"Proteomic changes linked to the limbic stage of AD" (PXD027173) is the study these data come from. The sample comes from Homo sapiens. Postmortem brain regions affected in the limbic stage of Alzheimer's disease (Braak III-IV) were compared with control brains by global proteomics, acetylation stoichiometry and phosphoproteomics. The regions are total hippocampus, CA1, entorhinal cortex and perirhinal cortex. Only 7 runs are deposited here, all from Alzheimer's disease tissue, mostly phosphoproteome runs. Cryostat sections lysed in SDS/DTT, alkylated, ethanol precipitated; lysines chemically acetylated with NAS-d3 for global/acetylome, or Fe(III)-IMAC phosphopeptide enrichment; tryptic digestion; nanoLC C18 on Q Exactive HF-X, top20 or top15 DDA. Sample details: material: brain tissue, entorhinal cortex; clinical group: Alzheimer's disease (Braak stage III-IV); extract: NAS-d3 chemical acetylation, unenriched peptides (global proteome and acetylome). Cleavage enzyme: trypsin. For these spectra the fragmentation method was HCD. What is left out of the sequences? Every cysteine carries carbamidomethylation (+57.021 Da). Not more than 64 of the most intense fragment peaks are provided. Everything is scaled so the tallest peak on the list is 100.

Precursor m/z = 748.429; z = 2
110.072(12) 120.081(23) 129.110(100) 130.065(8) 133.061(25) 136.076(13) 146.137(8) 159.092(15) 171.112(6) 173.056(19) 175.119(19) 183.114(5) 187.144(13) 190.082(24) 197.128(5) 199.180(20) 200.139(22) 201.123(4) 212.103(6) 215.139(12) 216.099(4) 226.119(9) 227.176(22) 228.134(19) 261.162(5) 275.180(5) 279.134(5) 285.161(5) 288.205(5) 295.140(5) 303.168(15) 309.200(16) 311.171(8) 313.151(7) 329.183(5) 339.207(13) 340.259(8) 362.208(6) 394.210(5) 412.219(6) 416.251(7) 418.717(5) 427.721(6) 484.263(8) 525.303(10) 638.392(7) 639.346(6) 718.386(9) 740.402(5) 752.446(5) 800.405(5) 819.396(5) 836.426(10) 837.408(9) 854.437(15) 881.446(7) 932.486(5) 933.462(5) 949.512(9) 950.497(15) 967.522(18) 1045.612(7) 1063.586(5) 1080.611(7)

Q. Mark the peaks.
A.
| m/z | ion |
|---|---|
| 133.061 | y1 |
| 190.082 | y2 |
| 303.168 | y3 |
| 416.251 | y4 |
| 228.134 | b2 |
| 329.183 | b3 |
| 854.437 | b8 |
| 967.522 | b9 |
| 1080.611 | b10 |
| 173.056 | y2-NH3 |
| 311.171 | b3-H2O |
| 836.426 | b8-H2O |
| 837.408 | b8-NH3 |
| 949.512 | b9-H2O |
| 950.497 | b9-NH3 |
| 1063.586 | b10-NH3 |
| 200.139 | a2 |
| 295.140 | int TNP-H2O |
| 313.151 | int TNP |
| 340.259 | int IIL |
| 412.219 | int PNTV |
| 525.303 | int PNTVI |
| 638.392 | int PNTVII |

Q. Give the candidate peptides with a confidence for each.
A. NLTNPNTVIILIGN - 0.99

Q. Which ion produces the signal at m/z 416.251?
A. The m/z 416.251 peak is y4, meaning the last 4 residues (LIGN), charge 1+.

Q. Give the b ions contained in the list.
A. b2, b3, b8, b9 and b10.

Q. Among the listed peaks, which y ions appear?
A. y1, y2, y3 and y4.

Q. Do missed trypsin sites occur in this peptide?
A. None present.